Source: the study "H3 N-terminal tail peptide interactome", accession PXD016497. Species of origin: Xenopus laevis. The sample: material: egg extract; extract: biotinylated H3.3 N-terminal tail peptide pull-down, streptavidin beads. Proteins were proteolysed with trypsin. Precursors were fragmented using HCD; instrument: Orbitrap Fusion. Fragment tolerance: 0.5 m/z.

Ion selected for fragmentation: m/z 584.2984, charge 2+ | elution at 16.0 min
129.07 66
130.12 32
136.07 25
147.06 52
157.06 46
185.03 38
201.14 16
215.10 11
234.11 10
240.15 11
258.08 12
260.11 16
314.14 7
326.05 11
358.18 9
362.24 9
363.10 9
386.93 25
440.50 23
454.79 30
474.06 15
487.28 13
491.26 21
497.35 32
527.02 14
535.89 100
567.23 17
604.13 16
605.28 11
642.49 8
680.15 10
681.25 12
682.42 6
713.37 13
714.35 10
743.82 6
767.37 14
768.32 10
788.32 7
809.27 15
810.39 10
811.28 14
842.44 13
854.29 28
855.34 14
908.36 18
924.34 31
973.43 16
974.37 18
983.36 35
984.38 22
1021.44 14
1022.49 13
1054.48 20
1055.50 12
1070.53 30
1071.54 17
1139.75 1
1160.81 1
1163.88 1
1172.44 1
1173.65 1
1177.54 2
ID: LAESYIQESK
Probability correct: 0.99
Molecular formula: C51H82N12O19
Precursor mass error: +0.3 ppm
Matched intensity: 41%
Order not shown by the fragments: none
Fragment annotation: y1-18 at 129.07; y1 at 147.06; a2 at 157.06; b2 at 185.03; y8 at 983.36; y7 at 854.29; immonium Y at 136.07; y8 M+1 at 984.38; y4 at 491.26; y9 at 1054.48; y5 at 604.13; y4-17 at 474.06; b9 at 1021.44; y6 at 767.37; y7 M+1 at 855.34; y9 M+1 at 1055.50; y2 at 234.11; y3 at 363.10; b3 at 314.14; b7-17 at 788.32